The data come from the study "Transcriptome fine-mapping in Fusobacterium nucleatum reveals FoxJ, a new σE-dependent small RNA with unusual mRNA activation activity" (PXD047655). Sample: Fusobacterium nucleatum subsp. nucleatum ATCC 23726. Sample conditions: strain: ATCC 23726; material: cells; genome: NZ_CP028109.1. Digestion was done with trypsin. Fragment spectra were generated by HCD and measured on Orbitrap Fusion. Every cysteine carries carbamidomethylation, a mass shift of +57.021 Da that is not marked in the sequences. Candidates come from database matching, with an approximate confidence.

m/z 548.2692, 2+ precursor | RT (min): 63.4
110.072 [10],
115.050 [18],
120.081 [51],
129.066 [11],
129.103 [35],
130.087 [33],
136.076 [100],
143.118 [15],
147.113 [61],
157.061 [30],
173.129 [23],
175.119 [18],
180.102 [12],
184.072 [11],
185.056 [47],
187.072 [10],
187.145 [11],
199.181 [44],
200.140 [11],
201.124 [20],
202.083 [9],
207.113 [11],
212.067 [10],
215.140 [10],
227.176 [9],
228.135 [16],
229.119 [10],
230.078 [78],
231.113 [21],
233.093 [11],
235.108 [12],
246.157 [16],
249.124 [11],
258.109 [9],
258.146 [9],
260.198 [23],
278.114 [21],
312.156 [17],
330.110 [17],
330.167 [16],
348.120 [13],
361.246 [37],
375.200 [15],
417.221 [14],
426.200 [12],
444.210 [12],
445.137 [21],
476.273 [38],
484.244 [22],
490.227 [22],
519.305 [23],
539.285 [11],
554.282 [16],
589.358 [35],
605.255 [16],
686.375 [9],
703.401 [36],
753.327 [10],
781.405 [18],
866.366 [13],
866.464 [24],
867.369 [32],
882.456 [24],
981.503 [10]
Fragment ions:
ion	m/z
y1 +K	147.113
y2 +I	260.198
y3 +T	361.246
y4 +D	476.273
y5 +I	589.358
y6 +N	703.401
y7 +Y	866.464
b2 +NN(+0.98)	230.078
y1-H2O	129.103
y1-NH3	130.087
y6-NH3	686.375
b2-H2O	212.067
a2	202.083
int(IDT-H2O)	312.156
int(IDT)	330.167
int(NIDT)	444.210
Imm-Y	136.076
Peptide: NN(+0.98)YNIDTIK [0.70]; else N(+0.98)NYNIDTIK [0.30]